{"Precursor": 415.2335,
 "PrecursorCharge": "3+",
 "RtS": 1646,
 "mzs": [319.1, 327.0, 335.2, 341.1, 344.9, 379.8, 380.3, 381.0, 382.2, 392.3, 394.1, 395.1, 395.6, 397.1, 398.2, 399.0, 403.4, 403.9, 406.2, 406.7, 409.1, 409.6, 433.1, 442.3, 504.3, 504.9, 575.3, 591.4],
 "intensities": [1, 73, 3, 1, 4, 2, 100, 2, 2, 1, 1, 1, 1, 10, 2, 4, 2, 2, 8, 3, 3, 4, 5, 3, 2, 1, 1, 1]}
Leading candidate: (+304.21)-HLNNTANR
Conf.: strong, 90%
Runners-up: none
Mods: a TMTpro tag on the N-terminus; Theoretical neutral mass: 1242.6754 Da; Error: +2.6 ppm; Explained intensity: 1%; Bond coverage: 1 of 7; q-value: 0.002; Precursor neutral mass: 1242.679 Da
Matched peaks: 442.3 = b1

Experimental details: The sample is from Streptomyces formicae. The sample: material: whole-cell biomass; medium: SFM agar; time: 5 days growth. The digest was prepared with trypsin. Spectra from Orbitrap Eclipse, fragmentation method CID. MS2 resolution: low (0.5 m/z tolerance).